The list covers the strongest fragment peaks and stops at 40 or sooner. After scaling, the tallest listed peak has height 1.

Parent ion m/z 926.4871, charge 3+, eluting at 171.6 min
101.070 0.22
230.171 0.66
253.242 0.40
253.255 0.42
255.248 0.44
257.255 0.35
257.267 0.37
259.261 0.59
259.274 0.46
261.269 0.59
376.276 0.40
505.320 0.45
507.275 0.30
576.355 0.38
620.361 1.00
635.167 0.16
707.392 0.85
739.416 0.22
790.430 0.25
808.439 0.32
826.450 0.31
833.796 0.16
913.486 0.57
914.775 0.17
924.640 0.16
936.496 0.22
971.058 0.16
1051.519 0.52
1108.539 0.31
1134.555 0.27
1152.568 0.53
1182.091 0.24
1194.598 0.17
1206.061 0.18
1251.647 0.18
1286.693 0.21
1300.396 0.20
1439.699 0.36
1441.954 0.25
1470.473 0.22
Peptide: (tmt)-GGYLSTQDTVMGLQALSSYAEK(tmt) (99%)
Monoisotopic mass: 2776.4359 Da | Precursor error: +1.3 ppm | Intensity explained: 56% | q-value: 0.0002 | Protein match: CD109 antigen (MGAL_10B063223, A0A8B6BTN2) | Protein positions: 751-772 | Measured neutral mass: 2776.439 Da | Order taken from the database: G1-Y3, M11-G12, L13-L16
Annotated peaks: y1 at 376.276; y2 at 505.320; y3 at 576.355; y4 at 739.416; y5 at 826.450; y6 at 913.486; b3 at 507.275; b4 at 620.361; b5 at 707.392; b6 at 808.439; b7 at 936.496; b8 at 1051.519; b9 at 1152.568; b10 at 1251.647; b12 at 1439.699; b6-H2O at 790.430; b9-H2O at 1134.555; imm. Q at 101.070; whole tag at 230.171

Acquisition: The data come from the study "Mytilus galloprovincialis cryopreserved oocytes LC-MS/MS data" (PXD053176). Taxon: Mytilus galloprovincialis. Conditions of this sample: material: oocytes; multiplexed conditions: seawater control, DMSO 1.5 M, ethylene glycol 1.5 M, each cryoprotectant with flash freezing or monitored slow freezing; fraction: 6. Peptides were produced with trypsin as the protease. Source instrument: LTQ Orbitrap Elite.